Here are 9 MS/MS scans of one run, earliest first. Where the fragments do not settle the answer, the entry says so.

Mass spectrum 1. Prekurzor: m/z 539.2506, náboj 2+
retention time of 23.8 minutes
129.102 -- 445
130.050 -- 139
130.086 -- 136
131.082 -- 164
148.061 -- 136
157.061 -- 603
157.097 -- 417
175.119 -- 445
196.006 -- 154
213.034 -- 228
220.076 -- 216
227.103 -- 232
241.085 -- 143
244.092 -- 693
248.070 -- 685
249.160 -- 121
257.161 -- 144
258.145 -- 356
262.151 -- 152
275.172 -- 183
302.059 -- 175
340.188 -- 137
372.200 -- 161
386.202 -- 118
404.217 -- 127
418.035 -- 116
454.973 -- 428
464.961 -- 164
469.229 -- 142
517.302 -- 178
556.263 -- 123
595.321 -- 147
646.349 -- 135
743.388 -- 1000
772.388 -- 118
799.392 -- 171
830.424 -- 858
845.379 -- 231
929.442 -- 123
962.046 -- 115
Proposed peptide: SC(+57.02)SPELQ(+0.98)QK (secure, 99%)
Formula: C43H72N12O18S
Intensity explained: 48%
Backbone bonds with an ion: 6 of 8
Annotation: 743.39 y6+ | 830.42 y7+ | 248.07 b2+ | 129.10 y1-H2O+ | 258.15 y2-NH3+ | 220.08 a2+ | 275.17 y2+ | 517.30 y4+ | 372.20 y6++ | 257.16 y2-H2O+ | 469.23 int. PELQ(+0.98) | 340.19 int. PEL | 130.09 y1-NH3+ | 646.35 y5+ | 404.22 y3+ | 386.20 y3-H2O+

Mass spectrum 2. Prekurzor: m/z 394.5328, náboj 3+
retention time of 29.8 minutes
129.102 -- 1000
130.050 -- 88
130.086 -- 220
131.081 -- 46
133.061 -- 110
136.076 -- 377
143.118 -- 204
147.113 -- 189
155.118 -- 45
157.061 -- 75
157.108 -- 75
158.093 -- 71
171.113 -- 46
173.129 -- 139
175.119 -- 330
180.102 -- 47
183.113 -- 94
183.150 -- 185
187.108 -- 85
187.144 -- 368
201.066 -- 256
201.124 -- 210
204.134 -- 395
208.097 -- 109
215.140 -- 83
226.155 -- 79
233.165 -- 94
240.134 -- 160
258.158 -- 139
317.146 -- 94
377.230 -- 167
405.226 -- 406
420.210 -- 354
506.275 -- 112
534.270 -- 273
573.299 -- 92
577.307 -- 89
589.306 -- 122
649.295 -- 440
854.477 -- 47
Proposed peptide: RTFEDISE(+57.02)K (favoured, 70%)
Annotation: 129.10 y1-H2O+ | 649.30 b5+ | 405.23 b3+ | 420.21 y3+ | 534.27 b4+ | 130.09 y1-NH3+ | 147.11 y1+ | 377.23 a3+ | 258.16 b2+ | 506.28 a4+

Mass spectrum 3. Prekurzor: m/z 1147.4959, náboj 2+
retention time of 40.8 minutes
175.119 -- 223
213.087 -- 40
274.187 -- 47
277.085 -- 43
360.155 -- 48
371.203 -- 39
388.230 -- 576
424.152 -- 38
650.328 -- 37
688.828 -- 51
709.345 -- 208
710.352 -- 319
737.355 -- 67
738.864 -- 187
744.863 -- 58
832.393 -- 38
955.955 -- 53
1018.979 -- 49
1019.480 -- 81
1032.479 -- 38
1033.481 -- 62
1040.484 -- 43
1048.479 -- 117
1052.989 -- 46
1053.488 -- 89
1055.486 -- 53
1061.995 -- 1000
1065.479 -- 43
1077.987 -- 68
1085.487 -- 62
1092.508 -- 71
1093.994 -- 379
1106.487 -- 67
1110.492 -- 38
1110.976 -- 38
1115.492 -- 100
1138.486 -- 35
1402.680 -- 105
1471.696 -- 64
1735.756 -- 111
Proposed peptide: no peptide assigned

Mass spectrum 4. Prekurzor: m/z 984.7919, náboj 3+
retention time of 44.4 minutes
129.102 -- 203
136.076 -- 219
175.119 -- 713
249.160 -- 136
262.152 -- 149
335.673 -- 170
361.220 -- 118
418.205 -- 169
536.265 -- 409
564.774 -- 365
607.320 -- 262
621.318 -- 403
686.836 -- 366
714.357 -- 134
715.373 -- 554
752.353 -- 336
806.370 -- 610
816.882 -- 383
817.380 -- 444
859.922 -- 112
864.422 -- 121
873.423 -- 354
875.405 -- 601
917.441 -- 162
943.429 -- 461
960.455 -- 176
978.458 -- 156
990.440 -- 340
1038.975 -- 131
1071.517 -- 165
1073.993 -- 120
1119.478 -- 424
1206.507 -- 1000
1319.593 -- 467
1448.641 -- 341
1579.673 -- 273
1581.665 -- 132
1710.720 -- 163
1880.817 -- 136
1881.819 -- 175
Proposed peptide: LYEREDHKGLMMELSEDC(+57.02)PSIQDR selected as M+1 (secure, 99%)
Formula: C122H195N35O44S3
Intensity explained: 84%
Backbone bonds with an ion: 15 of 23
Annotation: 1206.51 y10+ | 175.12 y1+ | 806.37 b6+ | 875.41 y7+ | 715.37 y6+ | 1319.59 y11+ | 943.43 b7+ | 817.38 b13++ iso1 | 1119.48 y9+ | 536.27 b8++ | 621.32 b10++ | 816.88 b13++ | 686.84 b11++ | 564.77 b9++ | 873.42 b14++ | 1448.64 y12+ | 990.44 y8+ | 752.35 b12++ | 1579.67 y13+ | 136.08 imm(Y) | 1881.82 y16+ iso1 | 418.21 y3+ | 1071.52 b8+ | 1710.72 y14+ | 249.16 a2+ | 1880.82 y16+ | 1038.98 b17++ | 864.42 b14-H2O++

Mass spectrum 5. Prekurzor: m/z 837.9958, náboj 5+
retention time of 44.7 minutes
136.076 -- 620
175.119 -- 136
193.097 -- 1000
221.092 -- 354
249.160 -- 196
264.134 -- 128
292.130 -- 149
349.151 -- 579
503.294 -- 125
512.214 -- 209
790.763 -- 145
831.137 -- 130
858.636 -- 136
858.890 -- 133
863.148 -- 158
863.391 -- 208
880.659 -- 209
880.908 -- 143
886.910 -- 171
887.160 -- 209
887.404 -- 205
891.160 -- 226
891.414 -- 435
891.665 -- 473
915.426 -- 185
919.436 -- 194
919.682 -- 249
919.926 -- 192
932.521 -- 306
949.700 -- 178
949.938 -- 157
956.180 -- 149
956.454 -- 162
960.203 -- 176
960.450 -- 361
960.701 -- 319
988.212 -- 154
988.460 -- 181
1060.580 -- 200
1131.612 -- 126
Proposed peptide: GYQYILEC(+57.02)DHHGGDYK(+43.01)HWREWGSHAQTSQIQSIR (outside chance, 30%)
Annotation: 193.10 a2+ | 136.08 imm(Y) | 349.15 b3+ | 221.09 b2+ | 932.52 y8+ | 512.21 b4+ | 1060.58 y9+ | 175.12 y1+ | 1131.61 y10+ | 503.29 y4+

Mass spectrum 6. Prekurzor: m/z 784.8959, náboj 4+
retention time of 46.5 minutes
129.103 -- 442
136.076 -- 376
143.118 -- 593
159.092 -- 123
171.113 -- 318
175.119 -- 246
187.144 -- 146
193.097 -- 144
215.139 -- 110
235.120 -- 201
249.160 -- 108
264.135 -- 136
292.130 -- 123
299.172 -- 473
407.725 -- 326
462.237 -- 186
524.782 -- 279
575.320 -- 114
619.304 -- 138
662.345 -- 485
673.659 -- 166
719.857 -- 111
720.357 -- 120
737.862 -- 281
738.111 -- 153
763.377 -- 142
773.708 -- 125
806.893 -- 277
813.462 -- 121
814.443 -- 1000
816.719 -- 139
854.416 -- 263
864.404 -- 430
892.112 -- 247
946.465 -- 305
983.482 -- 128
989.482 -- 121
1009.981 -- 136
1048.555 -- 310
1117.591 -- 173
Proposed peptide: GLQYLLEKGDYKDSSDFGAPHPQVQ(+0.98)SVR selected as M+1 (probable, 90%)
Formula: C139H211N37O46
Intensity explained: 81%
Backbone bonds with an ion: 16 of 27
Annotation: 814.44 y7+ | 143.12 a2+ | 662.35 y12++ | 299.17 b3+ | 864.40 y16++ | 136.08 imm(Y) | 407.73 y7++ | 171.11 b2+ | 1048.56 y9+ | 946.47 y25+++ | 524.78 y9++ | 806.89 y15++ | 854.42 y23+++ | 892.11 y24+++ | 175.12 y1+ | 235.12 int. PH | 462.24 b4+ | 1117.59 b10+ | 673.66 y18+++ | 763.38 y14++ | 816.72 y22+++ | 619.30 y17+++ | 264.14 int. QY-CO | 1009.98 y18++ | 773.71 y21+++ | 292.13 int. QY | 720.36 y13++ iso1 | 575.32 b5+ | 719.86 y13++

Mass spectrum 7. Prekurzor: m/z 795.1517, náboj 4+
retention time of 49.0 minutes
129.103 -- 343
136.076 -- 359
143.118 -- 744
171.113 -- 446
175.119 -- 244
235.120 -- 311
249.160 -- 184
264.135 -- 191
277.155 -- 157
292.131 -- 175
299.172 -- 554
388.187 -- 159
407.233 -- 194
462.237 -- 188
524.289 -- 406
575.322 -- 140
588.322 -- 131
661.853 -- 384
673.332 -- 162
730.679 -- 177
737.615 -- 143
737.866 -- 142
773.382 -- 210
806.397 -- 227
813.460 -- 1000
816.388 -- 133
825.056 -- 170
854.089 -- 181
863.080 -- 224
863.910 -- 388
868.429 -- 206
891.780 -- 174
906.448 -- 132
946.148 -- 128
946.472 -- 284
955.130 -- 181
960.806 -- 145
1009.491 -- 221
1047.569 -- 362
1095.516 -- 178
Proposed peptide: unknown

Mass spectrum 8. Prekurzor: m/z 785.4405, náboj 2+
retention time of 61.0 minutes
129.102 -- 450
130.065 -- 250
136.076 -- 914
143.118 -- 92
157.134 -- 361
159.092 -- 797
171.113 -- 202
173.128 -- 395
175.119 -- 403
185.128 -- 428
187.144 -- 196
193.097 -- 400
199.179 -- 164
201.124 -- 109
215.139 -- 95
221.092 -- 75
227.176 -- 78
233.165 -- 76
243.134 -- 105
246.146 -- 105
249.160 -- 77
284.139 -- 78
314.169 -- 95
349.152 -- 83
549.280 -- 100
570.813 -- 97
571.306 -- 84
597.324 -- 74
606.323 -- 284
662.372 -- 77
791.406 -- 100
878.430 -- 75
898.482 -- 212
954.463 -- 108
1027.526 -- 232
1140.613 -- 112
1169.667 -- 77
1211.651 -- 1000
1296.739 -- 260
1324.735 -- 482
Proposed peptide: ALESPERPFLAILGG (secure, 99%)
Formula: C72H116N18O21
Intensity explained: 38%
Backbone bonds with an ion: 7 of 14
Annotation: 1211.65 b11+ | 1324.74 b12+ | 185.13 b2+ | 157.13 a2+ | 606.32 b11++ | 1296.74 a12+ | 1027.53 b9+ | 1140.61 b10+ | 246.15 y3+ | 570.81 b10++ | 314.17 b3+ | 1169.67 y11+ | 597.32 b11-H2O++

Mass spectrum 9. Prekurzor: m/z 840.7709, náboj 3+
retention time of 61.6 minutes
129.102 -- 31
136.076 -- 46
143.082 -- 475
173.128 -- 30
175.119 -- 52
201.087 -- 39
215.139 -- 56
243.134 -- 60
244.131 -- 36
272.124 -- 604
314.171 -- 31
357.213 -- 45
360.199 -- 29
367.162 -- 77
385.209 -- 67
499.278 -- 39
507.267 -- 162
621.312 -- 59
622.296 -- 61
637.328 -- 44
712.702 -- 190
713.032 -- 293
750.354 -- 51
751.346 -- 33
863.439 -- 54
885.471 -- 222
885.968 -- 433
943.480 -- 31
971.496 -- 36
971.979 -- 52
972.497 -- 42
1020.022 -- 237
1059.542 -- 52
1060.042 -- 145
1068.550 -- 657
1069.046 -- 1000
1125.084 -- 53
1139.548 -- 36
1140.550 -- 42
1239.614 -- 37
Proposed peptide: AAELPPGN(+0.98)YRLVVFELENFQGR (probable, 90%)
Formula: C115H174N30O34
Intensity explained: 85%
Backbone bonds with an ion: 13 of 21
Annotation: 1069.05 y18++ iso1 | 1068.55 y18++ | 272.12 b3+ | 143.08 b2+ | 885.97 b16++ | 1020.02 y17++ | 885.47 y14++ | 507.27 y4+ | 1060.04 y18-NH3++ | 367.16 int. PPGN(+0.98) | 385.21 b4+ | 243.13 int. EL | 621.31 y5+ | 215.14 int. EL-CO | 863.44 y7+ | 1125.08 y19++ | 1059.54 y18-H2O++ | 175.12 y1+ | 750.35 y6+ | 136.08 imm(Y) | 357.21 a4+ | 1140.55 y9+ iso1 | 201.09 int. AE | 971.50 y16++ | 244.13 a3+ | 1139.55 y9+ | 314.17 int. AEL | 360.20 y3+

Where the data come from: Sample origin: Homo sapiens. Conditions of this sample: material: lens fiber cells; extract: urea-soluble fraction; lens region: inner nucleus. Proteins were digested with trypsin. Instrument: Q Exactive (fragmentation by HCD).